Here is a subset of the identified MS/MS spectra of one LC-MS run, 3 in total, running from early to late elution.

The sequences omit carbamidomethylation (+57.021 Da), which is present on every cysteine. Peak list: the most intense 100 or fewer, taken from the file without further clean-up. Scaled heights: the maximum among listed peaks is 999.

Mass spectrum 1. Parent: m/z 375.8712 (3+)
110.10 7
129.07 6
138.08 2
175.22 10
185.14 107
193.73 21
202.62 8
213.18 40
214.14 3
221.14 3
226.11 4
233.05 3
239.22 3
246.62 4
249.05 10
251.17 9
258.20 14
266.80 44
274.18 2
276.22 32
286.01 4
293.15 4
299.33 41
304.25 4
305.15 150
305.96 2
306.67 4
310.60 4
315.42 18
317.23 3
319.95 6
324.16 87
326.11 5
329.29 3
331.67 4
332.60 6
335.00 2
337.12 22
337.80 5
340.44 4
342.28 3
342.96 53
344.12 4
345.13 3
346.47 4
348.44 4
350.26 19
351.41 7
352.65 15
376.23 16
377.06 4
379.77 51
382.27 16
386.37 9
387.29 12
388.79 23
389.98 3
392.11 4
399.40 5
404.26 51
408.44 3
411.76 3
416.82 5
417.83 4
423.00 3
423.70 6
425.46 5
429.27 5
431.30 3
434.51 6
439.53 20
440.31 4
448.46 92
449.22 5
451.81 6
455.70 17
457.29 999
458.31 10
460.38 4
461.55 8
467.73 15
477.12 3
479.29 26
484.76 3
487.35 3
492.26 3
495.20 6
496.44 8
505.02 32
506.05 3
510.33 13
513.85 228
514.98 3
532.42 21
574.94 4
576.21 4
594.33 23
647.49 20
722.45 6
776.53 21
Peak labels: 276.22 = y2 +TR, 404.26 = y3 +Q, 532.42 = y4 +K, 266.80 = y4++, 647.49 = y5 +D, 324.16 = y5++, 776.53 = y6 +E, 388.79 = y6++, 457.29 = y7++ +H, 305.15 = y7+++, 513.85 = y8++ +L, 342.96 = y8+++, 213.18 = b2 +VL, 479.29 = b4 +HE, 594.33 = b5 +D, 379.77 = y6-H2O++, 448.46 = y7-H2O++, 185.14 = a2
Matches: {"VLHEDKQTR": "99%"}
Modified residues: none
Elemental formula: C47H80N16O16
Theoretical neutral mass: 1124.5938 Da
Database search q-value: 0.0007

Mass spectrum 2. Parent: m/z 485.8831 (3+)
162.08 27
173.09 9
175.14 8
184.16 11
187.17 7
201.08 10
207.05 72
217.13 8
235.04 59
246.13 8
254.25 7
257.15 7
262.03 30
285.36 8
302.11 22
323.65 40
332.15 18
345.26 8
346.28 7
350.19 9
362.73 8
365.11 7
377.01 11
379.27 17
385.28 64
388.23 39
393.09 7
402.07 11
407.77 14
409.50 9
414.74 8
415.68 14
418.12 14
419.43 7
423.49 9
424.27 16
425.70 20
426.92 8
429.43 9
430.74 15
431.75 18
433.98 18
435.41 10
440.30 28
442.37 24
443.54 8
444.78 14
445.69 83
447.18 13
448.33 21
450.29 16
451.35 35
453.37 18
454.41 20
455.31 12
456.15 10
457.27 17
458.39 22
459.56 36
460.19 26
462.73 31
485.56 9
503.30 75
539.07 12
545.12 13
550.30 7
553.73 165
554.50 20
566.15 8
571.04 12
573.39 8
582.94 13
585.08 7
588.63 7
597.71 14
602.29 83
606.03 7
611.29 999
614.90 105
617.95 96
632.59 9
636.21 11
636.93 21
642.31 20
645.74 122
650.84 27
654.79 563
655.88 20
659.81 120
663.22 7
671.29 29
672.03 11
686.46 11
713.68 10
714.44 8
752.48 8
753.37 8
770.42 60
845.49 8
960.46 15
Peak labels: 262.03 = y2 +SR, 323.65 = y5++ +VRE, 388.23 = y6++ +E, 445.69 = y7++ +D, 503.30 = y8++ +D, 553.73 = y9++ +T, 611.29 = y10++ +D, 654.79 = y11++ +S, 235.04 = b2 +FS, 602.29 = y10-H2O++, 645.74 = y11-H2O++, 207.05 = a2
Matches: {"FSDTDDEVRESR": "99%"}
Modified residues: none
Elemental formula: C58H90N18O26
Theoretical neutral mass: 1454.6274 Da
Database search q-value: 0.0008

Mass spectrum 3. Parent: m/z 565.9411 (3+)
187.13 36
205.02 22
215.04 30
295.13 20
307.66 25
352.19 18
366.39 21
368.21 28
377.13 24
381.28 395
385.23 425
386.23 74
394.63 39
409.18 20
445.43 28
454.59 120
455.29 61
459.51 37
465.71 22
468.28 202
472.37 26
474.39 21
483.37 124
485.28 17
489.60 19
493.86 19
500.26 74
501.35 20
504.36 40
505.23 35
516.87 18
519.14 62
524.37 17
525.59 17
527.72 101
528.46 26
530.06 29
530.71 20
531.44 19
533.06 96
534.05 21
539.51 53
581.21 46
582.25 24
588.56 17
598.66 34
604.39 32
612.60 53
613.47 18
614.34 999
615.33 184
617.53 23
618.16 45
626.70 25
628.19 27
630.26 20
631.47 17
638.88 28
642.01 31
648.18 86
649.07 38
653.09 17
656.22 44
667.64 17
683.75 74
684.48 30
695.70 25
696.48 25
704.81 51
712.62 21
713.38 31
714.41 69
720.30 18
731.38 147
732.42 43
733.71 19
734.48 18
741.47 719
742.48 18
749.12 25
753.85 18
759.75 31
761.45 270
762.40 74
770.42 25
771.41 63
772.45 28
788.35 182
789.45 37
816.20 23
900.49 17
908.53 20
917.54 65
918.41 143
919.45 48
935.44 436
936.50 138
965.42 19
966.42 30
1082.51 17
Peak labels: 385.23 = y3 +PLR, 500.26 = y4 +D, 614.34 = y6 +GG, 761.45 = y7 +F, 381.28 = y7++, 908.53 = y8 +F, 454.59 = y8++, 483.37 = y9++ +G, 504.36 = b4, 731.38 = b6 +NI, 788.35 = b7 +G, 935.44 = b8 +F, 468.28 = b8++, 1082.51 = b9 +F, 368.21 = y3-NH3, 713.38 = b6-H2O, 918.41 = b8-NH3, 386.23 = y3 M+1, 501.35 = y4 M+1, 615.33 = y6 M+1, 732.42 = b6 M+1, 762.40 = y7 M+1, 789.45 = b7 M+1, 919.45 = b8-NH3 M+1, 936.50 = b8 M+1
Matches: {"WTSENIGFFGGDPLR": "99%"}
Modified residues: none
Elemental formula: C78H110N20O23
Theoretical neutral mass: 1694.8053 Da
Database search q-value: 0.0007

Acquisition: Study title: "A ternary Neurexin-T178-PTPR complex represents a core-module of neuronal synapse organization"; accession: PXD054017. Species listed for the study: Mus musculus and Rattus norvegicus. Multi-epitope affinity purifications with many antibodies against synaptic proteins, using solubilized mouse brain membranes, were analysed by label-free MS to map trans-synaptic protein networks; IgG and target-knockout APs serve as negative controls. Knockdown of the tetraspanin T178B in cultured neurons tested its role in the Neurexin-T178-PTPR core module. Sample details: material: brain membrane fraction; genotype: HA-NLGN1 knock-in; treatment: affinity purification with anti-HA-NLGN1; method: Orbitrap Elite, CID top10. Proteolysis: trypsin. Fragment tolerance: 0.5 m/z.